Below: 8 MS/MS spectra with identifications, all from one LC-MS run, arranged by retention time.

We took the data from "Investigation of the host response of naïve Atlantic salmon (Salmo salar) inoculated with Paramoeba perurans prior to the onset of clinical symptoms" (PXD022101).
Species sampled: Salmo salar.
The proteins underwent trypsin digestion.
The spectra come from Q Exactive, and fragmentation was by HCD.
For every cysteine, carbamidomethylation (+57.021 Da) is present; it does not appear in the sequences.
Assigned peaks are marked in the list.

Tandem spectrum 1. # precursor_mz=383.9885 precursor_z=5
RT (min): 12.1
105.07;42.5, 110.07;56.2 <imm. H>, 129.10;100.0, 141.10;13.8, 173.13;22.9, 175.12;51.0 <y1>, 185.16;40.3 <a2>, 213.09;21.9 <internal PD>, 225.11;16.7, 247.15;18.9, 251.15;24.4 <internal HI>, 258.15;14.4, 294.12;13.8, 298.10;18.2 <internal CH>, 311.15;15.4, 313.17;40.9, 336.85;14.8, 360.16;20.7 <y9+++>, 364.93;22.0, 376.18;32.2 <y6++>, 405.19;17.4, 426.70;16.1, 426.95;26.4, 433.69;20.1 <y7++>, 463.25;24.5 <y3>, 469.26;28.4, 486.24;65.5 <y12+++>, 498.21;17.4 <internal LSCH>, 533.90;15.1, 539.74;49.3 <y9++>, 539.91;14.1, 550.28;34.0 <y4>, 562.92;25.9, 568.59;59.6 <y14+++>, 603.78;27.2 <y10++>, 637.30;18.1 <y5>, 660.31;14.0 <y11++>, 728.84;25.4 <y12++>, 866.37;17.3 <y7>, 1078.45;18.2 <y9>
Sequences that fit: {"VLSCHIKPDDNSSCKR": "very strong, 99%"}
Precursor error: +1.1 ppm; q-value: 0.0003; Protein match: A disintegrin and metalloproteinase with thrombospondin motifs 13 (adamts13, A0A1S3NJZ7); Protein positions: 459-474; Order not shown by the fragments: V1-L2, S3-C4, P8-D9, C14-K15

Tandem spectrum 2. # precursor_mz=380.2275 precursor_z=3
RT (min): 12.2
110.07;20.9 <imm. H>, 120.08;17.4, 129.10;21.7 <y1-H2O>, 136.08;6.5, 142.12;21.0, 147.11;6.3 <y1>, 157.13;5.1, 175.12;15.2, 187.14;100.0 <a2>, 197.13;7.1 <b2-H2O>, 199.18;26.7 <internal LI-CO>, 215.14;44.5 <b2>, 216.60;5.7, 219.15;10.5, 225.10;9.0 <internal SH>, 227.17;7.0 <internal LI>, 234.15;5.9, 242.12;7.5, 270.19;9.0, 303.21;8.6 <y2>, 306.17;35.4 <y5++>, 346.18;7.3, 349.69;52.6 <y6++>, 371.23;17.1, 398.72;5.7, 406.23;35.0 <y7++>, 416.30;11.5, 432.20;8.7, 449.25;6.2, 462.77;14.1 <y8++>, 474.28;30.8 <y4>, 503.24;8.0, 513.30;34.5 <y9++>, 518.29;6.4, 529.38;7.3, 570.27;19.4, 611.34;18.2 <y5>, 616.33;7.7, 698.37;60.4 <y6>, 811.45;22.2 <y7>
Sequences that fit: {"ITLISHGNRK": "very strong, 99%"}
Precursor error: -1.0 ppm; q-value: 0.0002; Protein match: Uncharacterized protein (LOC106570873, A0ABM3CXL7); Protein positions: 112-121; Order not shown by the fragments: G7-N8

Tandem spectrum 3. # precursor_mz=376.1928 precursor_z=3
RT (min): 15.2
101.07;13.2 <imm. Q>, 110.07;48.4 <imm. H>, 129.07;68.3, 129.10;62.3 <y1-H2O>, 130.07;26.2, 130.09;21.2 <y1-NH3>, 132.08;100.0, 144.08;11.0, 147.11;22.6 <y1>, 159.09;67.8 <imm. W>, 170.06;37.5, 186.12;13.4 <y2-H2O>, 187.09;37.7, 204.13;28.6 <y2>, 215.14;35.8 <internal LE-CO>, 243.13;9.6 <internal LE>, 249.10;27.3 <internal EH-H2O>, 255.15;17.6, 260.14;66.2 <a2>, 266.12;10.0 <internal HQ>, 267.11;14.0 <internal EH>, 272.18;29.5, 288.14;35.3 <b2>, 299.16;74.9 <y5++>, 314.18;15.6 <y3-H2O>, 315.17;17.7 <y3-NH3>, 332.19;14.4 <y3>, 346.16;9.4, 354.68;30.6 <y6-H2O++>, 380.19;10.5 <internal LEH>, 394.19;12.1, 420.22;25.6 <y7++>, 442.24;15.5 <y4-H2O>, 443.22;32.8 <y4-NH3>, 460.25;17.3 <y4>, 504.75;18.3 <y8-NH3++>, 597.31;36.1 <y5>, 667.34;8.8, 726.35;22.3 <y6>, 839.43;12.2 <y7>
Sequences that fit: {"TWLEHQQGK": "very strong, 99%"}
Precursor error: -0.1 ppm; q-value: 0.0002; Protein match: Alpha-2-macroglobulin (LOC106612537, A0ABM3FAY5); Protein positions: 1089-1097; Order not shown by the fragments: T1-W2

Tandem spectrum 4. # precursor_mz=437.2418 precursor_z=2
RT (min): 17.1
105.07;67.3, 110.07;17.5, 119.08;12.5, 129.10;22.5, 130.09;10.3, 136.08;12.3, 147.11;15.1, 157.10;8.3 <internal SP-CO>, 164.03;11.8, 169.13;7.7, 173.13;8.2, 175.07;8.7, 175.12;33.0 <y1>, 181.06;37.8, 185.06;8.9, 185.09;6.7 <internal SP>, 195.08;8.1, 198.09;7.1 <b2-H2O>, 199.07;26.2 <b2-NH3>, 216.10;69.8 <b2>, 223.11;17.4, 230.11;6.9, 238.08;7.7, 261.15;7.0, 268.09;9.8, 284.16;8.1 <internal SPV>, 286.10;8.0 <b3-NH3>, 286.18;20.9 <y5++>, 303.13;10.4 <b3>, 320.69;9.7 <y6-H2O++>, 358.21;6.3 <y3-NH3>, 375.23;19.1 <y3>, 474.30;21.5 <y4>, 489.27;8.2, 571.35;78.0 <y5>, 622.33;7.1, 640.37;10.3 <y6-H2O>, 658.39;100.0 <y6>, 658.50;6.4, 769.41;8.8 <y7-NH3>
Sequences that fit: {"SQSPVSLR": "very strong, 99%"}
Precursor error: -2.9 ppm; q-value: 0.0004; Protein match: Uncharacterized protein (LOC106570873, A0ABM3CXL7); Protein positions: 929-936; Order not shown by the fragments: S1-Q2, S6-L7

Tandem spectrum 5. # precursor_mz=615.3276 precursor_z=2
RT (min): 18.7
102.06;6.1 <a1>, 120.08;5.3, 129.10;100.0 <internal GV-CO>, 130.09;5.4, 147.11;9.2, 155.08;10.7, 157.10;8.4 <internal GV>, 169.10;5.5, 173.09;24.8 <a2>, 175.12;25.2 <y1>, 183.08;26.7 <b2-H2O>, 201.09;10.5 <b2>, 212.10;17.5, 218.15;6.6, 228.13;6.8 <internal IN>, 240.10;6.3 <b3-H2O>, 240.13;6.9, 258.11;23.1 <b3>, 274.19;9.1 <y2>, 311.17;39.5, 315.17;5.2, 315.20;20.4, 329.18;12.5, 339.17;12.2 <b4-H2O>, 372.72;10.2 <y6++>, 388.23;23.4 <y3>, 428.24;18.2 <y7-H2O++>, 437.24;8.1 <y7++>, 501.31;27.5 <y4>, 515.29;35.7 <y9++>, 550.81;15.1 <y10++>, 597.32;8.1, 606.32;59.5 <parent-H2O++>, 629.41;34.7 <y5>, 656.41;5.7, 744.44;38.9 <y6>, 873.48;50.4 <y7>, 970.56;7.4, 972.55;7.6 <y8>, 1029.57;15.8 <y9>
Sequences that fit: {"EAGVEDKINVR": "very strong, 99%"}
Precursor error: -0.4 ppm; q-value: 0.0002; Order not shown by the fragments: none

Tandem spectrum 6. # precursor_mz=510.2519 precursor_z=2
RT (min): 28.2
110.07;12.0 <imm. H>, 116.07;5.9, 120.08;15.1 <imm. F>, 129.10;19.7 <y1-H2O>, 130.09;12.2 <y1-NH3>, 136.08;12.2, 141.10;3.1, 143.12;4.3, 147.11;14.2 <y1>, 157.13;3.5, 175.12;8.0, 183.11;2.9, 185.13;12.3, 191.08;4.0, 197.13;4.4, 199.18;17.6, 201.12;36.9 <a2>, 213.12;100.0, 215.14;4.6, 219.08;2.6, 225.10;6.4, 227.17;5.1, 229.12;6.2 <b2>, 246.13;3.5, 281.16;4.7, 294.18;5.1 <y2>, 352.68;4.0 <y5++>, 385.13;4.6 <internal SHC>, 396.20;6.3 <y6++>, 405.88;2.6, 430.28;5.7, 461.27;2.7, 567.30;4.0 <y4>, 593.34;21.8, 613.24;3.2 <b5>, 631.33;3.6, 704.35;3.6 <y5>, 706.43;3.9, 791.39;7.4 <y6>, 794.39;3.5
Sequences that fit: {"DLSHCLFK": "very strong, 99%"}
Precursor error: -1.3 ppm; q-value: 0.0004; Protein match: Galectin-3-binding protein A (LOC106613533, A0A1S3T456); Protein positions: 102-109; Order not shown by the fragments: D1-L2

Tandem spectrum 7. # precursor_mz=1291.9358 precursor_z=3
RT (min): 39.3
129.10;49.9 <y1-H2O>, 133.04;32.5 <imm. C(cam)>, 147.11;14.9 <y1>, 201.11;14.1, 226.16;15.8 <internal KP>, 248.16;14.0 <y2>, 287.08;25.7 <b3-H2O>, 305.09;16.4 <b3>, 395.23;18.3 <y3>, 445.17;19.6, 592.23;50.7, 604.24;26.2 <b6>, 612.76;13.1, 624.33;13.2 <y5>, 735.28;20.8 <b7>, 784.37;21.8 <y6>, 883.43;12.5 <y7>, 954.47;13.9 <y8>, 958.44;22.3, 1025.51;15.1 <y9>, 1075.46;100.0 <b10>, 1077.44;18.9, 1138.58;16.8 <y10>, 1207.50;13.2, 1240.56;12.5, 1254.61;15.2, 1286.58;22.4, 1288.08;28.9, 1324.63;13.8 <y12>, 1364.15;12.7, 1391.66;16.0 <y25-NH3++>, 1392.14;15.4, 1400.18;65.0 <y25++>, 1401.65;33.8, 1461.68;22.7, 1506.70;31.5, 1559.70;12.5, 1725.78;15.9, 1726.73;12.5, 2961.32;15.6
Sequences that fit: {"GSCVEAMKPDPKPDGLSEHYDVHADIAAVCQTFTK": "strong, 90%"}
Precursor error: +1.2 ppm; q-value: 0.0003; Protein match: Albumin 2 (alb2, Q03156); Protein positions: 307-341; Order not shown by the fragments: G1-C3, V4-A6, K8-D10, P11-H23, A24-D25, Q31-T32

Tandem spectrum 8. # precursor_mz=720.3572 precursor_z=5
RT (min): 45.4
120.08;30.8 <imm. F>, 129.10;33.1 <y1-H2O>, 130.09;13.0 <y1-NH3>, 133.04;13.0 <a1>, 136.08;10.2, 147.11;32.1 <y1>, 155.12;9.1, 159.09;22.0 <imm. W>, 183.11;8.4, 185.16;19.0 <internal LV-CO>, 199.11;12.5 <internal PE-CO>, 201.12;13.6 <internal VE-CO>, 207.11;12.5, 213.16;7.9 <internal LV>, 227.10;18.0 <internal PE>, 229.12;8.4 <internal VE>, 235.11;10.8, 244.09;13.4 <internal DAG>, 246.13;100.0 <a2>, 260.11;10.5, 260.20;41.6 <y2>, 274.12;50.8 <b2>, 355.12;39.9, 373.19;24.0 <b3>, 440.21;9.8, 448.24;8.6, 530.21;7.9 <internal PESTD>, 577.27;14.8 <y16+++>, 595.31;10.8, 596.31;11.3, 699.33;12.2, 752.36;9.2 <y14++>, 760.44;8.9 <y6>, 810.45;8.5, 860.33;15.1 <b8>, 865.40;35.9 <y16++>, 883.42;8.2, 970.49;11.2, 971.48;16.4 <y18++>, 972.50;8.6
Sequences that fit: {"CLVEDAGDVAFIKHTIVPESTDGNGPDWAKDLK": "strong, 90%"}
Precursor error: +1.1 ppm; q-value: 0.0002; Order not shown by the fragments: C1-L2, E4-D8, V9-T15, I16-V17, P18-E19, S20-D27, W28-D31